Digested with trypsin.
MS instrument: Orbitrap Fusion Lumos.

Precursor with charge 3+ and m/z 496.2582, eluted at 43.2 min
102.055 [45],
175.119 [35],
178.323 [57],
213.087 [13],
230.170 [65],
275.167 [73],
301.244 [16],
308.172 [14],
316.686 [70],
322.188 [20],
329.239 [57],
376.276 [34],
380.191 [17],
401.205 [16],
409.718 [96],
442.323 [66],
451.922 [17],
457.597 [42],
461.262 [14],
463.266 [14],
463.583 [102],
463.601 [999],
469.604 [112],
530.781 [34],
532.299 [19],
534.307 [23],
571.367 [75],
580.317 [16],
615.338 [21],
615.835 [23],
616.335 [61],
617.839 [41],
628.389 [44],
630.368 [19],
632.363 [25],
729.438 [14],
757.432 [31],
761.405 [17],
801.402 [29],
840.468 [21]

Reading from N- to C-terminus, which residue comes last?
Arginine (R)

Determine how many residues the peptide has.
The peptide is 10 residues long.

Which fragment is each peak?
| m/z | ion |
|---|---|
| 175.119 | y1 |
| 322.188 | y2 |
| 275.167 | y4^2+ |
| 329.239 | b1 |
| 442.323 | b2 |
| 571.367 | b3 |
| 628.389 | b4 |
| 757.432 | b5 |
| 461.262 | y3-NH3 |
| 532.299 | y4-NH3 |
| 632.363 | y5-H3PO4 |
| 316.686 | y5-H3PO4^2+ |
| 761.405 | y6-H3PO4 |
| 409.718 | y7-H3PO4^2+ |
| 530.781 | y9-H3PO4^2+ |
| 840.468 | b6-H3PO4 |
| 534.307 | b8-H3PO4^2+ |
| 301.244 | a1 |
| 729.438 | a5 |
| 463.601 | precursor-H3PO4^3+ |
| 102.055 | imm E |
| 230.170 | intact tag |

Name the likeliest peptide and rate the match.
[TMT6plex]-VLEGET[Phospho]ARFR
Conf.: firm, 99%